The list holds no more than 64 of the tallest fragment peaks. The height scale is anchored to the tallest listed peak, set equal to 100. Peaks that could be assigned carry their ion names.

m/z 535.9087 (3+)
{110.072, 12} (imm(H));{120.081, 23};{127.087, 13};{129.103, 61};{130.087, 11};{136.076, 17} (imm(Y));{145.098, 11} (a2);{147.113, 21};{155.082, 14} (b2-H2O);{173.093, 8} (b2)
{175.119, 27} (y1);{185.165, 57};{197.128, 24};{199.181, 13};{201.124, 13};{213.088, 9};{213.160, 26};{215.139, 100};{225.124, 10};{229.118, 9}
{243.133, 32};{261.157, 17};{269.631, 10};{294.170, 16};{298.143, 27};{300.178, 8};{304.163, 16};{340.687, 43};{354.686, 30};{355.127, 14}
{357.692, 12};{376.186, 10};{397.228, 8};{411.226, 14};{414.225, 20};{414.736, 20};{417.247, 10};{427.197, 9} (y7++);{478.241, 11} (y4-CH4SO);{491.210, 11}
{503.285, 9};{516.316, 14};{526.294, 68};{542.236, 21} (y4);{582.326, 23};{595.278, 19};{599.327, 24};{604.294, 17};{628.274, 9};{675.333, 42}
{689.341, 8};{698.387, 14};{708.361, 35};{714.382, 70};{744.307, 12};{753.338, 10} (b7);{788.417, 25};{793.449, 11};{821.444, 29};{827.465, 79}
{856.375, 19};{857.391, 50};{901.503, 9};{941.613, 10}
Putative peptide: ATWEHGAPDVGM(+15.99)YR
Estimated confidence: 0.90
Also possible: none in contention
Formula: C70H100N20O22S; Calculated mass: 1604.7042 Da; Intensity explained: 10%; From protein: Collagen alpha-1(XII) chain (col12a1b, A0A8M6YUY1); Taxon: Danio rerio; Neutral mass: 1604.704 Da

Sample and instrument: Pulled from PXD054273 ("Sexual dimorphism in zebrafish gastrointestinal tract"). The biological source of the sample is Danio rerio. The sample: material: gastrointestinal tract. Proteolytic enzyme: trypsin. Data were collected with HCD fragmentation on Q Exactive HF.